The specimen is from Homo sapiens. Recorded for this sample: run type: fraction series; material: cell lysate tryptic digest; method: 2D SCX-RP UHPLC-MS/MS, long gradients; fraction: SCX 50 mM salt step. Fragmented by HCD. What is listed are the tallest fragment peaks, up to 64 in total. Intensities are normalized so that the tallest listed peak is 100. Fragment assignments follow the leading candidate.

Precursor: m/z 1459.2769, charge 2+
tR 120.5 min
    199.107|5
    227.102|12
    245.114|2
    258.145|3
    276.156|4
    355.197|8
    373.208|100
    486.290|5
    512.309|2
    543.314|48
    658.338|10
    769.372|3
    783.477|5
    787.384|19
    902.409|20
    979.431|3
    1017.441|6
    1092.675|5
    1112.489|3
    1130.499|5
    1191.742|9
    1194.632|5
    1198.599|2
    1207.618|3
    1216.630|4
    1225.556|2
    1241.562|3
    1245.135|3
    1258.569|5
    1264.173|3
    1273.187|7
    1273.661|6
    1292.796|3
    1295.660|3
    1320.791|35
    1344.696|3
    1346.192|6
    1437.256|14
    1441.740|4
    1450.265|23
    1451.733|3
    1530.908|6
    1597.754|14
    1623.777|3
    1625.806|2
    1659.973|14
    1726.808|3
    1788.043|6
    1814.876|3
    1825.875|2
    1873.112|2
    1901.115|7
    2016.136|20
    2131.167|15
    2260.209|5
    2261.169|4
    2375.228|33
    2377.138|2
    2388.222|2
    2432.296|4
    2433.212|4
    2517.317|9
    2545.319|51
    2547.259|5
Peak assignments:
- 276.16: y_2
- 373.21: y_3
- 486.29: y_4
- 543.31: y_5
- 658.34: y_6
- 787.38: y_7
- 902.41: y_8
- 1017.44: y_9
- 1130.50: y_10
- 1258.57: y_11
- 1597.75: y_14
- 1726.81: y_15
- 1825.88: y_16
- 2388.22: y_21
- 1194.63: y_21++
- 1245.14: y_22++
- 1295.66: y_23++
- 1346.19: y_24++
- 783.48: b_7
- 1092.68: b_10
- 1191.74: b_11
- 1320.79: b_12
- 1530.91: b_14
- 1659.97: b_15
- 1788.04: b_16
- 1901.12: b_17
- 2016.14: b_18
- 2131.17: b_19
- 2260.21: b_20
- 2375.23: b_21
- 2432.30: b_22
- 1216.63: b_22++
- 2545.32: b_23
- 1273.19: b_23++
- 258.15: y_2-H2O
- 355.20: y_3-H2O
- 769.37: y_7-H2O
- 1112.49: y_10-H2O
- 1241.56: y_11-NH3
- 512.31: b_5-H2O
- 1207.62: b_22-H2O++
- 1264.17: b_23-H2O++
- 1292.80: a_12
- 1873.11: a_17
- 1450.27: precursor-H2O++
- 199.11: TP internal
- 227.10: EP internal
Rank 1: LLTTTPRPVIVEPLEQLDDEDGLPEK - firm
Modified residues: none | Monoisotopic mass: 2916.5332 Da | Precursor error: +2.1 ppm | Bonds covered: 19 of 25 | Source protein: Splicing factor, proline- and glutamine-rich (SFPQ, P23246) | Protein's organism: Homo sapiens | Order not fixed by the main ion series: P6-R7, P8-I10, P13-L14, E25-K26